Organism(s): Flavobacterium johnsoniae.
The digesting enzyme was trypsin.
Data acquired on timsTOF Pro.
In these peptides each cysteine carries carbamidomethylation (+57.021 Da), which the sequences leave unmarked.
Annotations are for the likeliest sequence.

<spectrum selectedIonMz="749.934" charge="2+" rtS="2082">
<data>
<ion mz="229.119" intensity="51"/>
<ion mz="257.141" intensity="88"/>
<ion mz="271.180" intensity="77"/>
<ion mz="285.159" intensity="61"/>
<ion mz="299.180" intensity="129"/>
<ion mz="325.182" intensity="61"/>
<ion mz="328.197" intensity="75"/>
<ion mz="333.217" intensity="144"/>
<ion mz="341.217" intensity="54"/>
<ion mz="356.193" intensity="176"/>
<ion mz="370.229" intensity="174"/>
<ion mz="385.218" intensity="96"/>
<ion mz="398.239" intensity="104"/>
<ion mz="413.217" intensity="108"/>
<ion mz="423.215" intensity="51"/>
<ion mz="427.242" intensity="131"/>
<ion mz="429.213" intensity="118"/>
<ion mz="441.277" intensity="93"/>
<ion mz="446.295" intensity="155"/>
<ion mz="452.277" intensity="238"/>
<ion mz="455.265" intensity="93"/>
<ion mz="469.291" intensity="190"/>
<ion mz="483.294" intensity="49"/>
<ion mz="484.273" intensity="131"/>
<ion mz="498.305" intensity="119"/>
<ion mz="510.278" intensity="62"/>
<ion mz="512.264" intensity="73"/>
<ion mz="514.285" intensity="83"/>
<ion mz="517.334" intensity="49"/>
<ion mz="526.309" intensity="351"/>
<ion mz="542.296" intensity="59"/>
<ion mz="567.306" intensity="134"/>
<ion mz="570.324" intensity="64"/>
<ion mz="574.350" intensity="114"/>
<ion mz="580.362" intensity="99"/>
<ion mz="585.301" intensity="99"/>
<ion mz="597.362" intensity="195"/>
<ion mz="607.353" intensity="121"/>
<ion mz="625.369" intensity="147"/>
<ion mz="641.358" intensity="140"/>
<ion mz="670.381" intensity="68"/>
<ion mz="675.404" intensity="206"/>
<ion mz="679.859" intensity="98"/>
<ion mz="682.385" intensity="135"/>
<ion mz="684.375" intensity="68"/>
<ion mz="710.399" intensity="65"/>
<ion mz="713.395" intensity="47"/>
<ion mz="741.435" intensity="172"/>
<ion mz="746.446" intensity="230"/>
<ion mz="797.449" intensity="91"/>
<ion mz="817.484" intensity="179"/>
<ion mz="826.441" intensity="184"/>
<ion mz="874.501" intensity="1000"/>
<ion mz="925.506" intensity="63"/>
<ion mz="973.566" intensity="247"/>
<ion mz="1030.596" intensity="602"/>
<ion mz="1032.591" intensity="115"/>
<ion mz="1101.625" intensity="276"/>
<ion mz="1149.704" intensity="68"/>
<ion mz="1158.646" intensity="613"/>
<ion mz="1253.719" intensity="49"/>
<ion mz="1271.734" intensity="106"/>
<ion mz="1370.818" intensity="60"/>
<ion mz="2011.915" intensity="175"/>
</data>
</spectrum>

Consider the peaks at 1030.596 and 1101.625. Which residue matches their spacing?
A gap of 71.029 fits alanine (A), residue mass 71.037.

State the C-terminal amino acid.
K = lysine.

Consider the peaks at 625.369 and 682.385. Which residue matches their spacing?
For a gap of 57.016, the match is glycine (G), with residue mass 57.021.

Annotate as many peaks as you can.
333.217: y3 | 446.295: y4 | 517.334: y5 | 574.350: y6 | 675.404: y7 | 746.446: y8 | 817.484: y9 | 874.501: y10 | 973.566: y11 | 1030.596: y12 | 1101.625: y13 | 1158.646: y14 | 1271.734: y15 | 1370.818: y16 | 341.217: b4 | 398.239: b5 | 625.369: b8 | 682.385: b9 | 925.506: b12 | 1253.719: y15-H2O | 607.353: b8-H2O

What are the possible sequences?
GAVIGAGVGAATGAIVSK
Confidence in the match: 0.99

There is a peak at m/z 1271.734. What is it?
m/z: 1271.734 | Ion: y15 | Description: the last 15 residues (IGAGVGAATGAIVSK), charge 1+